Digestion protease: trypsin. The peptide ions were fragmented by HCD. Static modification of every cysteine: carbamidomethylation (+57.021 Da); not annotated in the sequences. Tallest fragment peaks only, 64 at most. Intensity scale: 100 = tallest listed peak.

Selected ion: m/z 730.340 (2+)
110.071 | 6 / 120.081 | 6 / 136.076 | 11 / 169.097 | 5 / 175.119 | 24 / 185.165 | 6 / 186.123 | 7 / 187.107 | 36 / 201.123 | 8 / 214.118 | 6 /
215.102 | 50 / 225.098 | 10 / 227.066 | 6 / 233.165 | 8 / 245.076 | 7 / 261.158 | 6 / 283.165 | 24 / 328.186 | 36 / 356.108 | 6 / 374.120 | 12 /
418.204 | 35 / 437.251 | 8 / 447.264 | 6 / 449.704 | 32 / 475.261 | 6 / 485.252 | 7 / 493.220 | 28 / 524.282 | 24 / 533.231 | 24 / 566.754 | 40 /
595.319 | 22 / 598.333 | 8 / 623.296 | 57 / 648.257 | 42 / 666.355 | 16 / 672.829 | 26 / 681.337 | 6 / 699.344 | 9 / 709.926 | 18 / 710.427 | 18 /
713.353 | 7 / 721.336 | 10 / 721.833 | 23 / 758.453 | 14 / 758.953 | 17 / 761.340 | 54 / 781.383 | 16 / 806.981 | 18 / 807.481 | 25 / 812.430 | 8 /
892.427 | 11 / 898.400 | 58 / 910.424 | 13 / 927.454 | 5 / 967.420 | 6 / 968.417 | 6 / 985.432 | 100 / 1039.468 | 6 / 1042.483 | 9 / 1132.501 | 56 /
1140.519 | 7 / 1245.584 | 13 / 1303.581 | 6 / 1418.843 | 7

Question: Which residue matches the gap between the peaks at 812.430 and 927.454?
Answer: Difference 115.024, in line with aspartate (D) (residue mass 115.027).

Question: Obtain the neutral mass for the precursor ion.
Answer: M = (m/z − 1.00728) × 2 = 1458.665 Da.

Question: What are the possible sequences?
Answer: N[Deamidated]VLFSHLDDNER, probability 0.90

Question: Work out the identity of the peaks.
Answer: y8+ (985.432) | y7+ (898.400) | y10++ (623.296) | y9+ (1132.501) | y6+ (761.340) | b2+ (215.102) | y5+ (648.257) | y9++ (566.754) | a2+ (187.107) | b3+ (328.186) | y3+ (418.204) | y7++ (449.704) | y8++ (493.220) | y11++ (672.829) | y1+ (175.119) | y4+ (533.231) | p-NH3++ (721.833) | y10+ (1245.584) | b8-NH3+ (910.424) | p-H2O++ (721.336) | SH internal (225.098) | b6+ (699.344) | b9+ (1042.483) | b7+ (812.430) | LF-CO internal (233.165) | LFSH internal (485.252) | F immonium (120.081) | H immonium (110.071) | y8-H2O+ 13C (968.417) | b6-H2O+ (681.337) | y8-H2O+ (967.420) | LF internal (261.158) | b8+ (927.454)

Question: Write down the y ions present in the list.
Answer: y1, y3, y4, y5, y6, y7, y8, y9, y10 and y11.

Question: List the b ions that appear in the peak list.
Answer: b2, b3, b6, b7, b8 and b9.

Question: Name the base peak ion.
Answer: Assignment for m/z 985.432: y8+, i.e. the last 8 residues (SHLDDNER), charge 1+.